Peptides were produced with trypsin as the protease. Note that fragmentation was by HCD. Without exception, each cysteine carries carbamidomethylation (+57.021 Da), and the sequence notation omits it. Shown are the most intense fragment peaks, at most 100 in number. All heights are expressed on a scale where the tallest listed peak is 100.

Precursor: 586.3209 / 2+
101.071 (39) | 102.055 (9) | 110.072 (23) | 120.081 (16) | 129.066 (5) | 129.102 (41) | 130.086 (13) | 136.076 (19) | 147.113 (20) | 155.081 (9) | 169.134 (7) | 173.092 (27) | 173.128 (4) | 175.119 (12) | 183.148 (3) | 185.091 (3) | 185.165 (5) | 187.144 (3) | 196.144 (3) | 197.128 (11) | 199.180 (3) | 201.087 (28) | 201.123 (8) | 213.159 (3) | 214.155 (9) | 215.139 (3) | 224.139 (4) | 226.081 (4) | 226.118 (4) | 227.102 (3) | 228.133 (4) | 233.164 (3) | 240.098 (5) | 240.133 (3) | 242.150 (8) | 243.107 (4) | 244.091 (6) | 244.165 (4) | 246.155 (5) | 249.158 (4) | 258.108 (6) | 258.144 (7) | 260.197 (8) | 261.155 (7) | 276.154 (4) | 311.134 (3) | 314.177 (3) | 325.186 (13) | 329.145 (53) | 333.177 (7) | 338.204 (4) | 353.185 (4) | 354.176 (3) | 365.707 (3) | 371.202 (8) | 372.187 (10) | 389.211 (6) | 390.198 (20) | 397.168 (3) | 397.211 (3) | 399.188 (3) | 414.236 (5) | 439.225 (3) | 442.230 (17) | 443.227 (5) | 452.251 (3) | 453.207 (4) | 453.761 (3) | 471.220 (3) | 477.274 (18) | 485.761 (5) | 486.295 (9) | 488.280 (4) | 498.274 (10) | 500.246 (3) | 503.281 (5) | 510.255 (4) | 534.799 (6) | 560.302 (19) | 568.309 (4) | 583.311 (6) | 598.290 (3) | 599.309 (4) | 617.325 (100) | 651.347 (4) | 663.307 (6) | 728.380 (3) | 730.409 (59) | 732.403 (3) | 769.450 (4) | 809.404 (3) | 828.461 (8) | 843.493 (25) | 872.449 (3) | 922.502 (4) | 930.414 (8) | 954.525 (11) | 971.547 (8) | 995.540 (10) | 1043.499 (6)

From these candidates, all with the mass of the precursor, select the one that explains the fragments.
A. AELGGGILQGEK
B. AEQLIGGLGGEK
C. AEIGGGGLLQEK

B, sequence AEQLIGGLGGEK.

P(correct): 99%
Peak assignments:
immonium Q 101.071
immonium E 102.055
y1-18 129.102
y1-17 130.086
y1 147.113
a2 173.092
b2 201.087
internal QL-28 214.155
internal GGE-18 226.081
internal IGG 228.133
internal EQ-18 240.098
internal QL 242.150
internal GGE 244.091
internal EQ 258.108
y2-18 258.144
y2 276.154
b3-18 311.134
b3 329.145
y3 333.177
y8^2 365.707
y4-18 372.187
y4 390.198
a4 414.236
b4 442.230
y10-18^2 477.274
y5 503.281
y6 560.302
y7-18 599.309
y7 617.325
b7-18 651.347
y8 730.409
y9 843.493
y10-17 954.525
y10 971.547